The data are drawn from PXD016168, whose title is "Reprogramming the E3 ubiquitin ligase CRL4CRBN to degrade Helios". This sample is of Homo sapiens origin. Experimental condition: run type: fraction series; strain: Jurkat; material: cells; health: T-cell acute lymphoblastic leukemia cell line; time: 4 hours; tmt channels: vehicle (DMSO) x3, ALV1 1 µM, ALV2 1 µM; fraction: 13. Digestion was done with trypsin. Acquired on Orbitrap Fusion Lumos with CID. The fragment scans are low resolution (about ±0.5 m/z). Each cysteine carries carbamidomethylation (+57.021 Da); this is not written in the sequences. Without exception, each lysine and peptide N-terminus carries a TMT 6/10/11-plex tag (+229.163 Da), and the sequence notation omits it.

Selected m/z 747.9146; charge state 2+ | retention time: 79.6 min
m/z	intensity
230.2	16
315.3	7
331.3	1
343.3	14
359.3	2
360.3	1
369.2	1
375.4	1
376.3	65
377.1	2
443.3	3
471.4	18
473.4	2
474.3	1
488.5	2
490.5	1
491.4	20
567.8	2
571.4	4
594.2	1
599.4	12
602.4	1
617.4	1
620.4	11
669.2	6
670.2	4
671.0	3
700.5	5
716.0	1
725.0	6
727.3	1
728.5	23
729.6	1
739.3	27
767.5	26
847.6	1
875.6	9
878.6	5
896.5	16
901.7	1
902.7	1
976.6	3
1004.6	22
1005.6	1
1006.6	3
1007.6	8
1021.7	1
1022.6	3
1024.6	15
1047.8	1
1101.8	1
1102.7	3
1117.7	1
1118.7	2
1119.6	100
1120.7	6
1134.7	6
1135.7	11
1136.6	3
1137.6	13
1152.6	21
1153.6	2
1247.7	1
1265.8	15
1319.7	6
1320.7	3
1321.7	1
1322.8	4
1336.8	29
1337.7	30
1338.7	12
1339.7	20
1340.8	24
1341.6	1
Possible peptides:
1. LQQEFEDK	99%
Modified residues: only the fixed ones; Elemental formula: C61[13C]8H109N13[15N]2O21; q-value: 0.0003; Source protein: Unconventional myosin-XVIIIa (MYO18A, Q92614); Position in protein: 1389-1396
Peak labels: b7+ (1119.6), y1+ (376.3), prec-H2O++ (739.3), y4+ (767.5), b4+ (728.5), b6+ (1004.6), y7+ (1152.6), y2+ (491.4), b2+ (471.4), y5+ (896.5), y6+ (1024.6), b1+ (343.3), b3+ (599.4), y3+ (620.4), y7-NH3+ (1135.7), b5+ (875.6), y6-NH3+ (1007.6), a1+ (315.3), y7-H2O+ (1134.7), b7+ isotope (1120.7), a4+ (700.5), y5-H2O+ (878.6), a3+ (571.4), y6-H2O+ (1006.6), y7-NH3+ isotope (1136.6), a2+ (443.3), b7-NH3+ (1102.7), a6+ (976.6), y1-NH3+ (359.3), y7+ isotope (1153.6), y1+ isotope (377.1), b6+ isotope (1005.6), b4+ isotope (729.6)